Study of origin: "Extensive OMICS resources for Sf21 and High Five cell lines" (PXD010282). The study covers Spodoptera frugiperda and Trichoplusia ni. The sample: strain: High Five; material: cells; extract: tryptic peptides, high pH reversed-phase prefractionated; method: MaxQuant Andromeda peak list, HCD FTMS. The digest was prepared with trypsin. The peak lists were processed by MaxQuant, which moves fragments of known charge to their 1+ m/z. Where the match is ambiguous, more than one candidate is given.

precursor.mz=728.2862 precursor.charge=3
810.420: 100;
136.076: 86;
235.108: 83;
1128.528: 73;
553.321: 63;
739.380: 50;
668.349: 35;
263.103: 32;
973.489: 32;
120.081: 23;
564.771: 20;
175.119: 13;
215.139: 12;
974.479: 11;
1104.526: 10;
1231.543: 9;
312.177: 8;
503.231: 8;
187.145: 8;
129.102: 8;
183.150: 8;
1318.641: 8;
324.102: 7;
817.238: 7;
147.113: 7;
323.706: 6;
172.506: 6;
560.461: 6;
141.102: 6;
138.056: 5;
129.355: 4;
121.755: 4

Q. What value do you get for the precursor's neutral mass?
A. 2181.837 Da [(m/z − 1.00728) × 3].

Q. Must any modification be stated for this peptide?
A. Modified: yes (carbamidomethylation on C4, oxidation on M6 and carbamidomethylation on C7).

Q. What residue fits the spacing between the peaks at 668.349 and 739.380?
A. The difference is 71.031, which corresponds to alanine (A), residue mass 71.037.

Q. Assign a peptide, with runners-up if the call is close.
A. DFYC(+57.02)AM(+15.99)C(+57.02)DMYAADGAIHR
Est. probability: 90%
Not ruled out: DFYC(+57.02)AMC(+57.02)DM(+15.99)YAADGAIHR (10%)

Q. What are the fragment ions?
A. 175.119 (y1) | 312.177 (y2) | 553.321 (y5) | 668.349 (y6) | 739.380 (y7) | 810.420 (y8) | 973.489 (y9) | 1104.526 (y10) | 263.103 (b2) | 235.108 (a2) | 324.102 (internal-YC(+57.02)) | 120.081 (imm F) | 136.076 (imm Y)